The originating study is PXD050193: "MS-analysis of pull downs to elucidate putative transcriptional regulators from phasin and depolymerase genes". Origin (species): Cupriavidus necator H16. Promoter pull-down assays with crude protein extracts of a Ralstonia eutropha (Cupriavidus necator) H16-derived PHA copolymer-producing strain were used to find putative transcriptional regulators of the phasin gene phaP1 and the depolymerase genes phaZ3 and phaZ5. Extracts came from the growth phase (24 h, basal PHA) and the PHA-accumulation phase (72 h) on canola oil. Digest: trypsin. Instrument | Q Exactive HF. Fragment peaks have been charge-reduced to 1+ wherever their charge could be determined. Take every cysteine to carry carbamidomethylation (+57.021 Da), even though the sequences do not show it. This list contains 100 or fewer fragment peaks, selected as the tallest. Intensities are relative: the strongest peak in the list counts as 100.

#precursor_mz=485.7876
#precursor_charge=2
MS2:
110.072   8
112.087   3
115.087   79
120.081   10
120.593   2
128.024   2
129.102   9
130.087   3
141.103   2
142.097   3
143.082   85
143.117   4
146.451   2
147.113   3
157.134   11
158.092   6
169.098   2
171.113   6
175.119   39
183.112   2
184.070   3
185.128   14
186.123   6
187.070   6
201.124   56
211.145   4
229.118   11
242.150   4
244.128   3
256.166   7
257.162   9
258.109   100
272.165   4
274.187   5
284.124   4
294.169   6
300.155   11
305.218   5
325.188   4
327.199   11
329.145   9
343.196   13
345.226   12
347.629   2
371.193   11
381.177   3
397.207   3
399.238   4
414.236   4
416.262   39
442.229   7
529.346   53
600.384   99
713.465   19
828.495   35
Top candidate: AADIAIAAVR (confident, 99%)
Modifications: none | Monoisotopic mass: 969.5607 Da | Error: -0.1 ppm | Bonds covered: 8 of 9 | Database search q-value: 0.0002 | Order not shown by the fragments: none
Peaks accounted for: 112.087 is immonium R-NH3; 115.087 is a2; 143.082 is b2; 143.117 is int. AV-CO; 157.134 is int. IA-CO; 158.092 is y1-NH3; 171.113 is int. AV; 175.119 is y1; 185.128 is int. IA; 187.070 is int. AD; 201.124 is int. DI-CO; 229.118 is int. DI; 242.150 is int. AAV; 256.166 is int. AIA; 257.162 is y2-NH3; 258.109 is b3; 274.187 is y2; 300.155 is int. ADI; 343.196 is a4; 345.226 is y3; 371.193 is b4; 399.238 is y4-NH3; 414.236 is a5; 416.262 is y4; 442.229 is b5; 529.346 is y5; 600.384 is y6; 713.465 is y7; 828.495 is y8